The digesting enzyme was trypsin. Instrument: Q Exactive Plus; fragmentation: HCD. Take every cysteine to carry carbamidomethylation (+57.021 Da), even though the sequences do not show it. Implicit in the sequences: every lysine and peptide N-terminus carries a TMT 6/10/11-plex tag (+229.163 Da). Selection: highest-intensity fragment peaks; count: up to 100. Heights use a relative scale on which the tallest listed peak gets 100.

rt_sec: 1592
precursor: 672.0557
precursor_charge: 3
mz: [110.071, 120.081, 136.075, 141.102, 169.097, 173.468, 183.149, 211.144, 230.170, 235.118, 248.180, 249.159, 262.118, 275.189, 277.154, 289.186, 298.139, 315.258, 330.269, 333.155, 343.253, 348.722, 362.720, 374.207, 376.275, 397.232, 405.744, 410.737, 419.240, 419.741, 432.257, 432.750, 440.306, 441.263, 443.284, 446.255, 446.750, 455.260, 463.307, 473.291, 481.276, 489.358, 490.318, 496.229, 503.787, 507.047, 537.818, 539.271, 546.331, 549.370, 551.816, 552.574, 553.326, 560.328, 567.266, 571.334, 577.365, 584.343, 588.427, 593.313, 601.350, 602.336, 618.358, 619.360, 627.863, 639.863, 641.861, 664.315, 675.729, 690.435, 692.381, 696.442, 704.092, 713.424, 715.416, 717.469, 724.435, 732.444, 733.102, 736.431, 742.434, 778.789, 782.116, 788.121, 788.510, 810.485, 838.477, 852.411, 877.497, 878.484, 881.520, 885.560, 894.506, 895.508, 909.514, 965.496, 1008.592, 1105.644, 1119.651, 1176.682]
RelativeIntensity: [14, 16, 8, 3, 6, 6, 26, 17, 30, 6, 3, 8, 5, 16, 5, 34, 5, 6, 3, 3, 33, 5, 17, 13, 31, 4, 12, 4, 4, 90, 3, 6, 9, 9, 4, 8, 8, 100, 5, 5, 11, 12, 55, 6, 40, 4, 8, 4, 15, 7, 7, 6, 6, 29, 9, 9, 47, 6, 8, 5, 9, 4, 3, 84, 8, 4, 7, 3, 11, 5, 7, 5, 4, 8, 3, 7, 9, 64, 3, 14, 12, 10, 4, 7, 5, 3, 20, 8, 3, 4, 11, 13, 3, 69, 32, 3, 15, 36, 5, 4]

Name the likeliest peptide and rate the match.
IPHFNAPIYLENK
Confidence: 99%

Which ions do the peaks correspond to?
110.07 = imm. H, 120.08 = imm. F, 136.08 = imm. Y, 141.10 = int AP-CO, 169.10 = int AP, 183.15 = int PI-CO, 211.14 = int PI, 230.17 = whole tag, 235.12 = int PH, 249.16 = int IY-CO, 262.12 = int FN, 277.15 = int IY, 289.19 = b_3++, 315.26 = a_1, 333.16 = int FNA, 343.25 = b_1, 362.72 = b_4++, 374.21 = int PIY, 376.28 = y_1, 410.74 = b_5-H2O++, 419.74 = b_5++, 440.31 = b_2, 446.26 = b_6-H2O++, 446.75 = b_6-NH3++, 455.26 = b_6++, 473.29 = y_2-NH3, 490.32 = y_2, 496.23 = int PHFN, 503.79 = b_7++, 549.37 = a_3, 551.82 = b_8-NH3++, 553.33 = y_7++, 560.33 = b_8++, 567.27 = int PHFNA, 577.37 = b_3, 601.35 = y_3-H2O, 602.34 = y_3-NH3, 619.36 = y_3, 641.86 = b_9++, 664.32 = int PHFNAP, 696.44 = a_4, 715.42 = y_4-NH3, 724.44 = b_4, 732.44 = y_4, 810.49 = a_5, 838.48 = b_5, 877.50 = y_5-H2O, 878.48 = y_5-NH3, 881.52 = a_6, 895.51 = y_5, 909.51 = b_6, 1008.59 = y_6, 1105.64 = y_7, 1119.65 = b_8, 1176.68 = y_8
Apparently also in the isolation window: SFEVCITNM[Oxidation]LNSK, 3+, precursor 673.02. Ions: 463.31 = y_2, 593.31 = b_3, 690.44 = y_4, 692.38 = b_4, 852.41 = b_5, 965.50 = b_6